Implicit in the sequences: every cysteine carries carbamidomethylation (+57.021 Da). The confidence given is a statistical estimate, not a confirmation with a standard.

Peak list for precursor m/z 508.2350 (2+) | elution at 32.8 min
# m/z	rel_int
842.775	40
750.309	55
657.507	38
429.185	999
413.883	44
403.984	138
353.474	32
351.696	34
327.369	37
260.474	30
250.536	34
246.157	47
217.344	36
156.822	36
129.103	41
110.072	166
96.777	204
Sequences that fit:
1) HKEDMEAR (confidence 90%)
Mods: none | Chemical formula: C40H66N14O15S | Monoisotopic mass: 1014.4553 Da | Share of listed intensity explained: 13% | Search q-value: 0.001 | Observed mass: 1014.455 Da | Stretches of unproven order: H1-K2, E3-E6, A7-R8
Matched peaks: 110.072 imm. H; 246.157 y2; 750.309 y6

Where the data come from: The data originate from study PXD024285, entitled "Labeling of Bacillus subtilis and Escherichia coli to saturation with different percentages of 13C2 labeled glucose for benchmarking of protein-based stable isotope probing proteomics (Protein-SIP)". The study's record names Escherichia coli and Bacillus subtilis subsp. subtilis 6051-HGW. Experimental condition: strain: K12; material: cells; medium: M9 minimal medium with glucose; treatment: glucose-2-13C labeling; dose: 0% 13C2 glucose (natural abundance). The peptides come from proteins digested with trypsin. Precursors were fragmented using HCD; instrument: Q Exactive Plus.